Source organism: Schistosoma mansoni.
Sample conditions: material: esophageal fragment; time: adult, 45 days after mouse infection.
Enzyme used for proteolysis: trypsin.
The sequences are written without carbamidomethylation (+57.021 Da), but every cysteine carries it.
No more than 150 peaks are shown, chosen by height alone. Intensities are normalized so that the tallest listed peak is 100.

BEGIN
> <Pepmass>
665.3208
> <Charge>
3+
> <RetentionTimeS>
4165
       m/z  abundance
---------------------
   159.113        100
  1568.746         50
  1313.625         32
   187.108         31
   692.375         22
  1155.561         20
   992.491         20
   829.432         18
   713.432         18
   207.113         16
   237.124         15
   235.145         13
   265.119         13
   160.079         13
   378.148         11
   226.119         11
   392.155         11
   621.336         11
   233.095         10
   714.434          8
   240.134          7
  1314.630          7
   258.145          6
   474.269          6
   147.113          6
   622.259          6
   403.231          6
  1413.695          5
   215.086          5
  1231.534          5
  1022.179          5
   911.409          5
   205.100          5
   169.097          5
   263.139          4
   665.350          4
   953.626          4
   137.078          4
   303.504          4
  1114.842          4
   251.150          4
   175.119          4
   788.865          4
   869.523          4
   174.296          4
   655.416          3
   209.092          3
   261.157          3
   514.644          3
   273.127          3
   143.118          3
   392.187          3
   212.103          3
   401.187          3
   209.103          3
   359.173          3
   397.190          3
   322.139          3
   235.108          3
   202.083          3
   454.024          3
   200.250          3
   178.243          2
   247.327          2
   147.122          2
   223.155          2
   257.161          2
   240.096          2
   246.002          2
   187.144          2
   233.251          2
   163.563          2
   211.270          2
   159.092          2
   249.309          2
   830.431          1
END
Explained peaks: 147.113: y1 +K, 403.231: y4 +GAQ, 474.269: y5 +A, 621.336: y6 +F, 692.375: y7 +A, 829.432: y8 +H, 992.491: y9 +Y, 1155.561: y10 +Y, 1313.625: y12 +SA, 187.108: b2 +SV, 257.161: y2-H2O, 258.145: y2-NH3, 169.097: b2-H2O, 401.187: b4-H2O, 159.113: a2, 205.100: int(MT-CO), 207.113: int(AY-CO), 209.103: int(HA), 215.086: int(MT-H2O), 233.095: int(MT), 235.108: int(AY), 235.145: int(YV-CO), 237.124: int(TY-CO), 263.139: int(YV), 265.119: int(TY), 322.139: int(SAY), 830.431: y8 isotope, 1314.630: y12 isotope
Putative peptide: SVMTYVSAYYHAFAGAQK (prob. 0.99)
Precursor mass error: +0.1 ppm; Intensity explained: 60%; Backbone bonds with an ion: 10 of 17; Measured neutral mass: 1992.941 Da